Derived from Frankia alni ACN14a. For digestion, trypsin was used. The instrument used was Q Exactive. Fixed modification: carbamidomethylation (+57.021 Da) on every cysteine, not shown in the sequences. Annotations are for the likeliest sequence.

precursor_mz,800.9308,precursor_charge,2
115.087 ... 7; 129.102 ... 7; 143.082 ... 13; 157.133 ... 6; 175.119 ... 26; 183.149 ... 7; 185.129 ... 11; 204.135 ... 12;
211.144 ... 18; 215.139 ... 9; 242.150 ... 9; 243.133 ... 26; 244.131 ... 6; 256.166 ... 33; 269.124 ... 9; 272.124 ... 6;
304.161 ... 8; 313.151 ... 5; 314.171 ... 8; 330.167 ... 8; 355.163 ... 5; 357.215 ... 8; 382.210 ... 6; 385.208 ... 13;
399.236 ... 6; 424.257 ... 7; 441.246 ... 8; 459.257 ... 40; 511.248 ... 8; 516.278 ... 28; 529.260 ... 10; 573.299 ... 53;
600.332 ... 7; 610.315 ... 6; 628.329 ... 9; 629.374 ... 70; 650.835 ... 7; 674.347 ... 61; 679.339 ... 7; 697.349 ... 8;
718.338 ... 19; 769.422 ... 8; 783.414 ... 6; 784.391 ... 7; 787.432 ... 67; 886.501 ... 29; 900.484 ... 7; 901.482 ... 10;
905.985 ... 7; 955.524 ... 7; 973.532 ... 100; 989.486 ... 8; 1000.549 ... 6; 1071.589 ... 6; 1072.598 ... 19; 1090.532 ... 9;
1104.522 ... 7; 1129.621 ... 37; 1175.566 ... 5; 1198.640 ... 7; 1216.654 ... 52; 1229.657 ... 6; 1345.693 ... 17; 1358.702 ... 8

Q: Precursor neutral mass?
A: Result 1599.847 Da; calc: (m/z − 1.00728) × 2.

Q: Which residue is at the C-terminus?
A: Lysine (K).

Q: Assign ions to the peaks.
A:
204.135 y2
459.257 y5
516.278 y6
573.299 y7
674.347 y8
787.432 y9
886.501 y10
973.532 y11
1072.598 y12
1129.621 y13
1216.654 y14
1345.693 y15
143.082 b2
256.166 b3
385.208 b4
529.260 b6
628.329 b7
129.102 y1-H2O
441.246 y5-H2O
769.422 y9-H2O
955.524 y11-H2O
1198.640 y14-H2O
511.248 b6-H2O
610.315 b7-H2O
697.349 b8-H2O
115.087 a2
357.215 a4
600.332 a7
157.133 internal-AL-CO
185.129 internal-AL
215.139 internal-LT
243.133 internal-LE
244.131 internal-SGV
269.124 internal-GGPG
313.151 internal-TGGP
314.171 internal-ALE
330.167 internal-LES

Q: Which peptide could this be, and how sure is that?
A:
- AALESGVSVLTGGPGTGK | high, 99%

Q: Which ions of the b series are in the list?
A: b2, b3, b4, b6 and b7.

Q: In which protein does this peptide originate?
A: Exodeoxyribonuclease V (FRAAL2853, Q0RLV7), residues 364 to 381.